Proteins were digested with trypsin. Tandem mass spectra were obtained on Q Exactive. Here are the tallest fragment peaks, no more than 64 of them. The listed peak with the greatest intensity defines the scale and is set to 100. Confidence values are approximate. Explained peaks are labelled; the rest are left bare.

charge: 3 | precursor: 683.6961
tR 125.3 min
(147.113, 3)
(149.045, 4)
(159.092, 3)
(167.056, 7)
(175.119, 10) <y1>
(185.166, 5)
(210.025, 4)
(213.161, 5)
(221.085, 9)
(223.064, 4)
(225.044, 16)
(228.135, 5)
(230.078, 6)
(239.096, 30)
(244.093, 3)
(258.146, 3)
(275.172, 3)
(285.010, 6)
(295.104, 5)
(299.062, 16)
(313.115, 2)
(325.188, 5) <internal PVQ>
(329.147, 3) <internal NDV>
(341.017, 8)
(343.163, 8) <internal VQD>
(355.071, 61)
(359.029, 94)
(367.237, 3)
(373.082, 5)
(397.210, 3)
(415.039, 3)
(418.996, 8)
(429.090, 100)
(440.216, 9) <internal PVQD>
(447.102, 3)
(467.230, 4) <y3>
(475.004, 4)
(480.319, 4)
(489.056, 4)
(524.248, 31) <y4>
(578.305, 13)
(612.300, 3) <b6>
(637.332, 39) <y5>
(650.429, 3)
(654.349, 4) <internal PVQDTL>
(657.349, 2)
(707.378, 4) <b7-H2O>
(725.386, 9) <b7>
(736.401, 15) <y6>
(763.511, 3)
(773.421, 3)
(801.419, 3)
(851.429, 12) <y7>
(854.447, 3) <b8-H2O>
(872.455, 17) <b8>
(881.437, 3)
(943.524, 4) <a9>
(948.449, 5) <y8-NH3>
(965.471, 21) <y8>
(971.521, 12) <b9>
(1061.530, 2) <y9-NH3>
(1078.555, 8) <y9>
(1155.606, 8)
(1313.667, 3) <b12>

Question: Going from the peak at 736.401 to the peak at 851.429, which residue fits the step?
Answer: Spacing 115.028 -> aspartate (D), residue mass 115.027.

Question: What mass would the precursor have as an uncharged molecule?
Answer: The expression (m/z − 1.00728) × 3 evaluates to 2048.066 Da.

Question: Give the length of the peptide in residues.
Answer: 18 residues long.

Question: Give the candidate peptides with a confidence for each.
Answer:
- APVQDTLFVLNDVLGYER | confident